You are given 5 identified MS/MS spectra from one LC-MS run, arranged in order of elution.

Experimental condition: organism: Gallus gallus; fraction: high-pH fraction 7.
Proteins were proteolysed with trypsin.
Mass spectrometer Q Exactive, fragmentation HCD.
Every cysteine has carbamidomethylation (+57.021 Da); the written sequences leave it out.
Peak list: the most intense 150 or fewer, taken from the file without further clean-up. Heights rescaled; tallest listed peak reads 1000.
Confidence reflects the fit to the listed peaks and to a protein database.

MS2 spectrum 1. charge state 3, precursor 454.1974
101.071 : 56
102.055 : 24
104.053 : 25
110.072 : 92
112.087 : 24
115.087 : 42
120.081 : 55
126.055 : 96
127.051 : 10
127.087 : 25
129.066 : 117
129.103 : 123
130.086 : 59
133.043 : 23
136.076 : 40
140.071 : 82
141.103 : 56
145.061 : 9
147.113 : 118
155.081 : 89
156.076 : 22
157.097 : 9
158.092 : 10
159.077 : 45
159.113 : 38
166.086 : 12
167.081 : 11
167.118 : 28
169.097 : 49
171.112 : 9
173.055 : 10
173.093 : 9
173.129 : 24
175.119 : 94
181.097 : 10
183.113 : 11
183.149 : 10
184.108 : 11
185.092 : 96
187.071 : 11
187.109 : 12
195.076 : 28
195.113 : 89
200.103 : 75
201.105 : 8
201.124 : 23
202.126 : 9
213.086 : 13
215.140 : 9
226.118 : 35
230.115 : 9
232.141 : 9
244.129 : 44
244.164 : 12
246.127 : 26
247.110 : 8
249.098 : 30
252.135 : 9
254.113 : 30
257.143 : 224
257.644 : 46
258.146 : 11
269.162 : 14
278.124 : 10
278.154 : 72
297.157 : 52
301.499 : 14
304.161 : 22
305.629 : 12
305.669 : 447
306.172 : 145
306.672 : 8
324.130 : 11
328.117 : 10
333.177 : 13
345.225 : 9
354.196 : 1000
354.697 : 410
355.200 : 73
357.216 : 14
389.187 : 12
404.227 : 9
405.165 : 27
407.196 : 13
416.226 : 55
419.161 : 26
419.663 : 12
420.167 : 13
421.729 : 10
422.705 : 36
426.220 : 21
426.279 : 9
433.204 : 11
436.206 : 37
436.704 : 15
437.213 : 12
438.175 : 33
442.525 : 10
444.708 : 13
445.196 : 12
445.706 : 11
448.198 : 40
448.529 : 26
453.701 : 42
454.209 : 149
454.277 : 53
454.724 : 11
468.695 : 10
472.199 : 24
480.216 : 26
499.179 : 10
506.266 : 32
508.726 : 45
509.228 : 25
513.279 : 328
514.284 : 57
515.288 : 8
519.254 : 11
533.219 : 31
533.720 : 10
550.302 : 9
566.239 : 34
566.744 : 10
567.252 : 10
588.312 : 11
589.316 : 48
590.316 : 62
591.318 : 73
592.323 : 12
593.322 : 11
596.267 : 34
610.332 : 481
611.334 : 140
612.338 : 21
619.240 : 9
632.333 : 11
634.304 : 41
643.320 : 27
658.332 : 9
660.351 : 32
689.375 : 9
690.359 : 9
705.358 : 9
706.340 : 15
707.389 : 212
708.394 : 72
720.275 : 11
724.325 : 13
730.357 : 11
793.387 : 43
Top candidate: QTDGDNSHVEMK
Posterior probability: 0.90
Next best: none
PTMs: none
Molecular formula: C53H85N17O23S
Bond coverage: 10 of 11
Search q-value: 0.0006
Fragment annotation: {"101.071": "a1", "102.055": "imm(E)", "104.053": "imm(M)", "110.072": "imm(H)", "129.103": "y1-H2O", "130.086": "y1-NH3", "147.113": "y1", "213.086": "b2-NH3", "230.115": "b2", "278.154": "y2", "328.117": "b3-NH3", "389.187": "y3-H2O", "407.196": "y3", "419.161": "b8-H2O 2+", "419.663": "b8-H2O 2+ M+1", "422.705": "y7 2+", "448.198": "precursor-H2O 3+", "448.529": "precursor-H2O 3+ M+1", "468.695": "b9-H2O 2+", "480.216": "y8 2+", "499.179": "b5-H2O", "506.266": "y4", "508.726": "y9 2+", "509.228": "y9 2+ M+1", "533.219": "b10-H2O 2+", "533.720": "b10-H2O 2+ M+1", "566.239": "y10 2+", "566.744": "y10 2+ M+1", "643.320": "y5", "730.357": "y6"}

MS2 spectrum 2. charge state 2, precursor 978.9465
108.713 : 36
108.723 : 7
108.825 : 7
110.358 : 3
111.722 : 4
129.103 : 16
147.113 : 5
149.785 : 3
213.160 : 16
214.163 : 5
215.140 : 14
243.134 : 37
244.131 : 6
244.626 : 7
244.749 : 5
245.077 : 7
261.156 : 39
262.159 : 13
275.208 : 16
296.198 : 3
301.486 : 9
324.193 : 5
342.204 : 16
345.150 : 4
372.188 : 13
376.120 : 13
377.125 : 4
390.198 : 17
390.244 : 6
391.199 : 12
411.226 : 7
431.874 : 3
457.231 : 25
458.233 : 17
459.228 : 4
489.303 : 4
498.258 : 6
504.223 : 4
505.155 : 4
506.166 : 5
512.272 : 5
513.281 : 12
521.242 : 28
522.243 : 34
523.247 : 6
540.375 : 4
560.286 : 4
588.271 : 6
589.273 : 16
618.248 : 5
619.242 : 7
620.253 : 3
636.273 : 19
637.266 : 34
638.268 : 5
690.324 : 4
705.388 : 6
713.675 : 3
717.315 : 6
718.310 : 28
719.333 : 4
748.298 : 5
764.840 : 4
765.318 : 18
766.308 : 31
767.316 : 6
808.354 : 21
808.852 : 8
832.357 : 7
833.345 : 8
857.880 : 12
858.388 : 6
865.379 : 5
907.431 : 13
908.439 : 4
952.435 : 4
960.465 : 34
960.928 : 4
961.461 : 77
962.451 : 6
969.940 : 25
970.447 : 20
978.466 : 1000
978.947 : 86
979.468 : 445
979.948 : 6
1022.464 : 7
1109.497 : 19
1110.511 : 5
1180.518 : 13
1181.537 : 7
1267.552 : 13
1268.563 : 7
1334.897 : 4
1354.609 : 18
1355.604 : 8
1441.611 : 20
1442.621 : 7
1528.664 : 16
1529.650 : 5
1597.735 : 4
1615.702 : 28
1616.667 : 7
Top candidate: ELVSSSSSASDSDSEVDKK
Posterior probability: 0.99
Next best: none
PTMs: none
Molecular formula: C77H129N21O38
Bond coverage: 14 of 18
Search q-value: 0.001
Fragment annotation: {"129.103": "y1-H2O", "147.113": "y1", "215.140": "a2", "243.134": "b2", "275.208": "y2", "324.193": "b3-H2O", "342.204": "b3", "411.226": "b4-H2O", "489.303": "y4", "498.258": "b5-H2O", "690.324": "b7", "705.388": "y6", "764.840": "y15 2+", "808.354": "y16 2+", "808.852": "y16 2+ M+1", "857.880": "y17 2+", "858.388": "y17 2+ M+1", "907.431": "y8", "908.439": "y8 M+1", "969.940": "precursor-H2O 2+", "970.447": "precursor-H2O 2+ M+1", "978.947": "precursor 2+", "1022.464": "y9", "1109.497": "y10", "1180.518": "y11", "1267.552": "y12", "1268.563": "y12 M+1", "1354.609": "y13", "1355.604": "y13 M+1", "1441.611": "y14", "1442.621": "y14 M+1", "1528.664": "y15", "1615.702": "y16"}

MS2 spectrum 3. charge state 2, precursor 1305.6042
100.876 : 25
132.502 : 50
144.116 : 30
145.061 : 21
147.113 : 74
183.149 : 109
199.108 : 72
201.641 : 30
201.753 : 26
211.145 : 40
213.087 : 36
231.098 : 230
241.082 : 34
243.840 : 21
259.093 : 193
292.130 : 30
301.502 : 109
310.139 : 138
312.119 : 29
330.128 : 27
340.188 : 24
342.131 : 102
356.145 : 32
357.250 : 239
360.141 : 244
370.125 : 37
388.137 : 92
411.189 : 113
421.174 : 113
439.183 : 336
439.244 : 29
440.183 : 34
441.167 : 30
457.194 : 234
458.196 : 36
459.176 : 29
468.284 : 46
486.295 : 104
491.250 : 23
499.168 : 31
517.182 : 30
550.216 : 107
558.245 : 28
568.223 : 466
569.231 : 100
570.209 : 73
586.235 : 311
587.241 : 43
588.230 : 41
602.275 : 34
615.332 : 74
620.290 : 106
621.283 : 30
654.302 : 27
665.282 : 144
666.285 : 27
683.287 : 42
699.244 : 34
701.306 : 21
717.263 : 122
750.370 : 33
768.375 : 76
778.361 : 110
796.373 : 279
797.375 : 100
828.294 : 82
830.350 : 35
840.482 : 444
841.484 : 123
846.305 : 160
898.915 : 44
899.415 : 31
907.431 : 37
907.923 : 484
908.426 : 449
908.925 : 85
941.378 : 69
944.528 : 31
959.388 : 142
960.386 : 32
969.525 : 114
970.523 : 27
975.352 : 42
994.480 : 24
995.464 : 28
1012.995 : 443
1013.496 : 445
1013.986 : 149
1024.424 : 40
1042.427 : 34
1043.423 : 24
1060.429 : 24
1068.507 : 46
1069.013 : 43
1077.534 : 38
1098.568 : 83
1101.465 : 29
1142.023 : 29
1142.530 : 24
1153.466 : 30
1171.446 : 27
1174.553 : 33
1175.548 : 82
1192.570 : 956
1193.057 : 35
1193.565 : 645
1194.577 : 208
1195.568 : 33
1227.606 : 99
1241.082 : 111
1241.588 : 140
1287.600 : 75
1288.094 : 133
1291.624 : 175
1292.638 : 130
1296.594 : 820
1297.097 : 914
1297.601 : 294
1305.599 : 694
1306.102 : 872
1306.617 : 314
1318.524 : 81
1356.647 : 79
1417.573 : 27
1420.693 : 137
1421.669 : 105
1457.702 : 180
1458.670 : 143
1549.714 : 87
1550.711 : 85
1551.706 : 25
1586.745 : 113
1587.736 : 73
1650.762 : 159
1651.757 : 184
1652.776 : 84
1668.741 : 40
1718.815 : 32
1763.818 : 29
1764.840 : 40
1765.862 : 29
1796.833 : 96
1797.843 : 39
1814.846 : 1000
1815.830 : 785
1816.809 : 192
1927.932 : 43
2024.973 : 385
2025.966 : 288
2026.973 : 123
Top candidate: EPTEEPLPMETEEEEPKEEPIK
Posterior probability: 0.99
Next best: none
PTMs: none
Molecular formula: C112H176N24O45S
Bond coverage: 18 of 21
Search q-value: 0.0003
Fragment annotation: {"147.113": "y1", "183.149": "internal PL-CO", "199.108": "a2", "211.145": "internal PL", "213.087": "internal TE-H2O", "231.098": "internal TE", "241.082": "internal EE-H2O", "259.093": "internal EE", "310.139": "b3-H2O", "340.188": "internal EPL", "342.131": "internal TEE-H2O", "356.145": "internal EEP", "357.250": "y3", "360.141": "internal TEE", "370.125": "internal EEE-H2O", "388.137": "internal EEE", "439.183": "b4-H2O", "440.183": "b4-H2O M+1", "457.194": "b4", "458.196": "b4 M+1", "468.284": "y4-H2O", "486.295": "y4", "517.182": "internal EEEE", "558.245": "a5", "568.223": "b5-H2O", "569.231": "b5-H2O M+1", "586.235": "b5", "587.241": "b5 M+1", "588.230": "internal PMETE", "615.332": "y5", "665.282": "b6-H2O", "666.285": "b6-H2O M+1", "683.287": "b6", "768.375": "a7", "778.361": "b7-H2O", "796.373": "b7", "797.375": "b7 M+1", "840.482": "y7", "841.484": "y7 M+1", "898.915": "y15-H2O 2+", "899.415": "y15-H2O 2+ M+1", "907.923": "y15 2+", "908.426": "y15 2+ M+1", "908.925": "y15 2+ M+2", "969.525": "y8", "970.523": "y8 M+1", "1012.995": "y17 2+", "1013.496": "y17 2+ M+1", "1068.507": "y18-H2O 2+", "1069.013": "y18-H2O 2+ M+1", "1098.568": "y9", "1142.023": "y19 2+", "1142.530": "y19 2+ M+1", "1192.570": "y20 2+", "1227.606": "y10", "1241.082": "y21 2+", "1241.588": "y21 2+ M+1", "1296.594": "precursor-H2O 2+", "1297.097": "precursor-H2O 2+ M+1", "1297.601": "precursor-H2O 2+ M+2", "1305.599": "precursor 2+", "1306.102": "precursor 2+ M+1", "1356.647": "y11", "1457.702": "y12", "1586.745": "y13", "1587.736": "y13 M+1", "1796.833": "y15-H2O", "1797.843": "y15-H2O M+1", "1814.846": "y15", "1927.932": "y16", "2024.973": "y17", "2025.966": "y17 M+1", "2026.973": "y17 M+2"}

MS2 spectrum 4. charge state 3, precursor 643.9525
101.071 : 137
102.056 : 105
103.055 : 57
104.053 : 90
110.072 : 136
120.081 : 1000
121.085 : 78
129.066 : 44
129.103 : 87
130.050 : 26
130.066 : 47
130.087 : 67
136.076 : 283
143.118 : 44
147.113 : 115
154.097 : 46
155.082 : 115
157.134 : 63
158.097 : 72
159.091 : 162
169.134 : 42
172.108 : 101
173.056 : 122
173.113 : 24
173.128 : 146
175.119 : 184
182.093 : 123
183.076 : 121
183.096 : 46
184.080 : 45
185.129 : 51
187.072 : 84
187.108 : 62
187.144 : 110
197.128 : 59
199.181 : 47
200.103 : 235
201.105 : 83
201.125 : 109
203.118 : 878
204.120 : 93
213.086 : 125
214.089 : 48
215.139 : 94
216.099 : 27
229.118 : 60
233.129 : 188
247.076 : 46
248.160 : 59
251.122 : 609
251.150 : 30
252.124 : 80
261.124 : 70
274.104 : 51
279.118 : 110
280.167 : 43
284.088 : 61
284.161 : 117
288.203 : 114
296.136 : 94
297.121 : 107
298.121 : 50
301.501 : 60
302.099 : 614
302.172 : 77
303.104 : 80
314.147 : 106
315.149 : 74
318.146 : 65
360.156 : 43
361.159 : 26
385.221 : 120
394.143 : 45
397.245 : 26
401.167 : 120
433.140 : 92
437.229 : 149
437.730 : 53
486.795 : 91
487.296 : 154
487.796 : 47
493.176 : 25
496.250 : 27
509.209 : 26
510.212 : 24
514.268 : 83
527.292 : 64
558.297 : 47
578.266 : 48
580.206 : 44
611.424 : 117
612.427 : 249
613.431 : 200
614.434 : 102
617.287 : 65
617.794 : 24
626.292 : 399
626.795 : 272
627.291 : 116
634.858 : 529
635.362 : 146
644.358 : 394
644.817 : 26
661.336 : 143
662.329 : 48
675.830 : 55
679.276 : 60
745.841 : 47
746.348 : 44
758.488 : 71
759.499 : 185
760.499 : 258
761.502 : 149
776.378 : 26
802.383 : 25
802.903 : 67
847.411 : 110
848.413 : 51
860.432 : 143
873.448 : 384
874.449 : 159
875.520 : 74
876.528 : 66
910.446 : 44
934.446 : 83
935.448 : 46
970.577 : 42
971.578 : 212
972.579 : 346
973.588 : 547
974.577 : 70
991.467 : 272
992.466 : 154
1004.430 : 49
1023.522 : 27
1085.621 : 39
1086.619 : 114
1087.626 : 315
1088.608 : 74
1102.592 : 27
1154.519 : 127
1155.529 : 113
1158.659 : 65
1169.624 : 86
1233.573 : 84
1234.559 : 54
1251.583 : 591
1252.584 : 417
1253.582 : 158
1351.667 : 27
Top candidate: FMDGEVPYGSWFEHTK
Posterior probability: 0.99
Next best: none
PTMs: none
Molecular formula: C90H120N20O26S
Bond coverage: 13 of 15
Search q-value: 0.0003
Fragment annotation: {"102.056": "imm(E)", "104.053": "imm(M)", "110.072": "imm(H)", "120.081": "imm(F)", "121.085": "imm(F) M+1", "129.103": "y1-H2O", "130.087": "y1-NH3", "136.076": "imm(Y)", "147.113": "y1", "159.091": "imm(W)", "248.160": "y2", "251.122": "a2", "252.124": "a2 M+1", "279.118": "b2", "284.088": "internal DGE-H2O", "302.099": "internal DGE", "303.104": "internal DGE M+1", "318.146": "internal PYG", "385.221": "y3", "394.143": "b3", "401.167": "internal DGEV", "433.140": "internal MDGE", "496.250": "y4-H2O", "514.268": "y4", "580.206": "b5", "617.287": "y10-H2O 2+", "617.794": "y10-H2O 2+ M+1", "626.292": "y10 2+", "626.795": "y10 2+ M+1", "627.291": "y10 2+ M+2", "661.336": "y5", "675.830": "y11 2+", "679.276": "b6", "847.411": "y6", "848.413": "y6 M+1", "934.446": "y7", "935.448": "y7 M+1", "991.467": "y8", "992.466": "y8 M+1", "1154.519": "y9", "1155.529": "y9 M+1", "1233.573": "y10-H2O", "1234.559": "y10-NH3", "1251.583": "y10", "1252.584": "y10 M+1", "1253.582": "y10 M+2"}

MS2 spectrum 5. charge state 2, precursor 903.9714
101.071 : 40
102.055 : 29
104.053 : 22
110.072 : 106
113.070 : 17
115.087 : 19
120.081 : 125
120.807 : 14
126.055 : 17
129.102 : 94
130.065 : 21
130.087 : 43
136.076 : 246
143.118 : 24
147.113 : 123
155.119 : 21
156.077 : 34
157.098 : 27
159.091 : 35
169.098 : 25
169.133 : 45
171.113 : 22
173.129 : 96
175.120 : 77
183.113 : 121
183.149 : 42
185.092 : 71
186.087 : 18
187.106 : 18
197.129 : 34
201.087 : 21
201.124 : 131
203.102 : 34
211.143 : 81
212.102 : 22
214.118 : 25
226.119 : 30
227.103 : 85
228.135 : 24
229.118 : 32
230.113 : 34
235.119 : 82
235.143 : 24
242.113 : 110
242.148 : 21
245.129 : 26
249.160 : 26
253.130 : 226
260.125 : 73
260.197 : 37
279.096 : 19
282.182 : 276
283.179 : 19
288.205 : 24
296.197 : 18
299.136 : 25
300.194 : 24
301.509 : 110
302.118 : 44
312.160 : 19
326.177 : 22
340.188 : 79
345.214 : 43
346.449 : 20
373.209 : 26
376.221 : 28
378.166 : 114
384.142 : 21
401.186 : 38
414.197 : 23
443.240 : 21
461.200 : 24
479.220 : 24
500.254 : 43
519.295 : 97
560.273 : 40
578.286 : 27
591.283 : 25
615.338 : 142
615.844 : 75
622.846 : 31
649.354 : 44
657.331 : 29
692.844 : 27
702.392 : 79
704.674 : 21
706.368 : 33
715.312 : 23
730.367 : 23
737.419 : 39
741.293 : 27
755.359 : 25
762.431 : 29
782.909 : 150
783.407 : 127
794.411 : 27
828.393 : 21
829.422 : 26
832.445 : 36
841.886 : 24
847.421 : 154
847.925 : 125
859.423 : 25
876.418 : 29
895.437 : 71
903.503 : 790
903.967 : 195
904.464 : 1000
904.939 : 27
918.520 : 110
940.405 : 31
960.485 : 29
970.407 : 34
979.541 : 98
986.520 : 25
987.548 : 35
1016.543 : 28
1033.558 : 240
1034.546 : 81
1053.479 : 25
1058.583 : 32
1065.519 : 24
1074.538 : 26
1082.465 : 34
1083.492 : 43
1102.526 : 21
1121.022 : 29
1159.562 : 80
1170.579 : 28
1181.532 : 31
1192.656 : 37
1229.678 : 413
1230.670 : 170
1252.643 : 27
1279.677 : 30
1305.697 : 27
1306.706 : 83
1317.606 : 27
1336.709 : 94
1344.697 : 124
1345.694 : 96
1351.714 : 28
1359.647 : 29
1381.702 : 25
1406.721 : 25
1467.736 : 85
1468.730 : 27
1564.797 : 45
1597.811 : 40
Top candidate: LPEMGSNVELSNLYLK
Posterior probability: 0.99
Next best: none
PTMs: none
Molecular formula: C80H131N19O26S
Bond coverage: 10 of 15
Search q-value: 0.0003
Fragment annotation: {"102.055": "imm(E)", "104.053": "imm(M)", "129.102": "y1-H2O", "130.087": "y1-NH3", "136.076": "imm(Y)", "147.113": "y1", "183.149": "a2", "211.143": "b2", "260.197": "y2", "340.188": "b3", "737.419": "y6", "828.393": "b8", "847.421": "y15 2+", "847.925": "y15 2+ M+1", "903.967": "precursor 2+", "940.405": "b9-NH3", "979.541": "y8", "1053.479": "b10-NH3", "1192.656": "y10", "1279.677": "y11", "1336.709": "y12", "1467.736": "y13", "1468.730": "y13 M+1"}